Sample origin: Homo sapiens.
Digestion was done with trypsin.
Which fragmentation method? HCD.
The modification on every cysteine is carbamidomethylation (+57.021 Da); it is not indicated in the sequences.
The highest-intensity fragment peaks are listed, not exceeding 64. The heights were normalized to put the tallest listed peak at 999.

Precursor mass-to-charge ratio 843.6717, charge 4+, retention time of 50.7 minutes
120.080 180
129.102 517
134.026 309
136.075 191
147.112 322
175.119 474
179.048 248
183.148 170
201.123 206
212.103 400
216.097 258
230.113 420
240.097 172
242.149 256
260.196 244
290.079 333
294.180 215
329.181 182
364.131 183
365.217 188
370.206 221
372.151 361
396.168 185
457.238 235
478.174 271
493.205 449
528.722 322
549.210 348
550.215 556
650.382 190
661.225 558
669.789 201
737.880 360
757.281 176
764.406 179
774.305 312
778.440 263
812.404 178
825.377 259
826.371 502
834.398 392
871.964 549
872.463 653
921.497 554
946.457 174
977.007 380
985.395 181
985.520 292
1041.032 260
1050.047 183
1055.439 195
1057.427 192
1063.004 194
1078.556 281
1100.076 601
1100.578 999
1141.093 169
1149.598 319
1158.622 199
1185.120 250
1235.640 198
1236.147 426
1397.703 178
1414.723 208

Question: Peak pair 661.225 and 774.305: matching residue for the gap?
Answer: The gap is 113.080, which matches leucine or isoleucine (L/I), residue mass 113.084.

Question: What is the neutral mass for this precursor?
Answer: 3370.658 Da, which is the difference m/z − 1.00728 multiplied by 4.

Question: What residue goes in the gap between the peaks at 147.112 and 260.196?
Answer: Gap of 113.084 observed, consistent with residue mass 113.084 for leucine or isoleucine (L/I).

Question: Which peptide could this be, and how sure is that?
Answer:
1) CQ[Deamidated]NEQLQTAVTQQVSQIQQHKDQYNLLK | 90%
2) CQN[Deamidated]EQLQTAVTQQVSQIQQHKDQYNLLK | 5%

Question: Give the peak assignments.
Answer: y18(2+) 13C (1100.578), y14(2+) 13C (872.463), y18(2+) (1100.076), b5 (661.225), y15(2+) (921.497), y14(2+) (871.964), y1-18 (129.102), y21(2+) 13C (1236.147), y16-17(2+) (977.007), internal-NEQ (372.151), b2 (290.079), y1 (147.112), y19(2+) (1149.598), b6 (774.305), y16(2+) (985.520), y6 (778.440), y17-17(2+) (1041.032), y20(2+) (1185.120), y2 (260.196), internal-VTQQ (457.238), internal-QLQ (370.206), y11 (1414.723), y9 (1158.622), y21(2+) (1235.640), b9-17 (1057.427), Y immonium (136.075), y5 (650.382), internal-VTQ (329.181), b8-18 (985.395), y12(2+) (764.406), y11-17 (1397.703), b6-17 (757.281), y19-17(2+) (1141.093)

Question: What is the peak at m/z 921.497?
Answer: The ion y15(2+) accounts for m/z 921.497: the last 15 residues (VSQIQQHKDQYNLLK), charge 2+.